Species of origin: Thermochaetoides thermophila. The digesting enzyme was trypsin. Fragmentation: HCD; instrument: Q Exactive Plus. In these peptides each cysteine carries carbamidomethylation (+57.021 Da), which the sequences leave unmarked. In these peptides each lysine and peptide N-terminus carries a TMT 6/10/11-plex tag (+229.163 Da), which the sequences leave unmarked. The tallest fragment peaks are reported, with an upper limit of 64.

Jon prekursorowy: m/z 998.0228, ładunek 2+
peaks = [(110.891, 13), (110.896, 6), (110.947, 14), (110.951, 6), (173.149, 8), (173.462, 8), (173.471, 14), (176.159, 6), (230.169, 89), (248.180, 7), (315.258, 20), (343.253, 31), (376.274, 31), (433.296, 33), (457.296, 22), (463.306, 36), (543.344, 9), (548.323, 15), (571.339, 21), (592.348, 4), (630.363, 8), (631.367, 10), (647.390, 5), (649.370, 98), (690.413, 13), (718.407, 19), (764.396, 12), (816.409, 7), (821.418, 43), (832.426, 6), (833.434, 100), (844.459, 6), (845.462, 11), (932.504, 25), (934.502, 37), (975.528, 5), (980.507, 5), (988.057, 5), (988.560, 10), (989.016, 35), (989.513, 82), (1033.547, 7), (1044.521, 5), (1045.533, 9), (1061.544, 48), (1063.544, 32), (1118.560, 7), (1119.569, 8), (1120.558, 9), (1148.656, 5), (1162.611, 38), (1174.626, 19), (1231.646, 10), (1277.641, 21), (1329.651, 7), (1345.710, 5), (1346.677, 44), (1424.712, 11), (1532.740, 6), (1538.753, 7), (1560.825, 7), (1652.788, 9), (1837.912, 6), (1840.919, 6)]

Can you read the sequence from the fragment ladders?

The precursor sits at m/z 998.0228 with charge 2+, so the neutral mass is 1994.031 Da.

Start at 19.018 (water plus a proton) and follow the y series from the C-terminus:
y1 376.274: +357.256 = K(+229.16)
y2 463.306: +87.032 = S
y3 592.348: +129.042 = E
y4 649.370: +57.022 = G
y5 764.396: +115.026 = D
y6 821.418: +57.022 = G
y7 934.502: +113.084 = L/I
y8 1063.544: +129.042 = E
y9 1162.611: +99.067 = V
y10 1277.641: +115.030 = D
y11 1424.712: +147.071 = F
y12 1538.753: +114.041 = N
y13 1652.788: +114.035 = N
Difference between MH+ and the last y ion: 342.25 = L/I with the terminal +229.16

b fragments, read from the N-terminus, starting with one proton (1.007):
b1 343.253: +342.246 = L/I with the terminal +229.16
b2 457.296: +114.043 = N
b3 571.339: +114.043 = N
b4 718.407: +147.068 = F
b5 833.434: +115.027 = D
b6 932.504: +99.070 = V
b7 1061.544: +129.040 = E
b8 1174.626: +113.082 = L/I
b9 1231.646: +57.020 = G
b10 1346.677: +115.031 = D
b ion 1532.740: +186.063 = a gap consistent with W, or A + D, or E + G
Remainder from the last b ion to MH+ minus water: 444.29 = a gap consistent with K(+229.16) + S

The matching sequence is LNNFDVELGDGESK, which has a calculated mass of 1994.036 Da. Caveat: nothing in these steps tells L from I.

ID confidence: 99%
Peak labels: 230.169 -> whole tag | 315.258 -> a1 | 343.253 -> b1 | 376.274 -> y1 | 457.296 -> b2 | 463.306 -> y2 | 543.344 -> a3 | 571.339 -> b3 | 592.348 -> y3 | 649.370 -> y4 | 690.413 -> a4 | 718.407 -> b4 | 764.396 -> y5 | 816.409 -> b5-NH3 | 821.418 -> y6 | 833.434 -> b5 | 932.504 -> b6 | 934.502 -> y7 | 989.016 -> precursor-H2O++ | 989.513 -> precursor-NH3++ | 1033.547 -> a7 | 1044.521 -> b7-NH3 | 1045.533 -> y8-H2O | 1061.544 -> b7 | 1063.544 -> y8 | 1162.611 -> y9 | 1174.626 -> b8 | 1231.646 -> b9 | 1277.641 -> y10 | 1329.651 -> b10-NH3 | 1346.677 -> b10 | 1424.712 -> y11 | 1532.740 -> b12 | 1538.753 -> y12 | 1652.788 -> y13